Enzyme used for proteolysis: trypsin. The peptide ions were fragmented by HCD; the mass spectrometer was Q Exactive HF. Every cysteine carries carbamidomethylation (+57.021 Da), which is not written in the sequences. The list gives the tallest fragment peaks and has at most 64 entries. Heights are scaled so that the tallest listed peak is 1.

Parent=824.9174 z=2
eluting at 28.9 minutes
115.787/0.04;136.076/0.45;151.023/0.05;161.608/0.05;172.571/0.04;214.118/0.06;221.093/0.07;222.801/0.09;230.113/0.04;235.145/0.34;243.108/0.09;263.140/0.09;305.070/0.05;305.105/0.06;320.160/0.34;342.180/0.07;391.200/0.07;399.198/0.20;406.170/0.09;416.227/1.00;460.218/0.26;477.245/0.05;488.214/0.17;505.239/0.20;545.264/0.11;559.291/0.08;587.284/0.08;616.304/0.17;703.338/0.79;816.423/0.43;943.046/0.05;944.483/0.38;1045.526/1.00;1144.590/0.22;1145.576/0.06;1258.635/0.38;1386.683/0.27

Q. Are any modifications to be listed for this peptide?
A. No.

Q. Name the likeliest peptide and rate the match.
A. VYGANVTQISAEPGSR
Reliability: near certain, 99%

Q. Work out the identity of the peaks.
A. {"416.227": "y4+", "545.264": "y5+", "616.304": "y6+", "703.338": "y7+", "816.423": "y8+", "944.483": "y9+", "1045.526": "y10+", "1144.590": "y11+", "1258.635": "y12+", "1386.683": "y14+", "263.140": "b2+", "320.160": "b3+", "391.200": "b4+", "505.239": "b5+", "399.198": "y4-NH3+", "488.214": "b5-NH3+", "587.284": "b6-NH3+", "235.145": "a2+", "477.245": "a5+", "214.118": "int(NV)", "221.093": "int(YG)", "230.113": "int(TQ)", "243.108": "int(GAN)", "342.180": "int(GANV)", "406.170": "int(YGAN)", "136.076": "imm(Y)"}

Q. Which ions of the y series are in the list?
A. y4, y5, y6, y7, y8, y9, y10, y11, y12 and y14.

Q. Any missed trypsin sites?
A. Missed cleavages: none.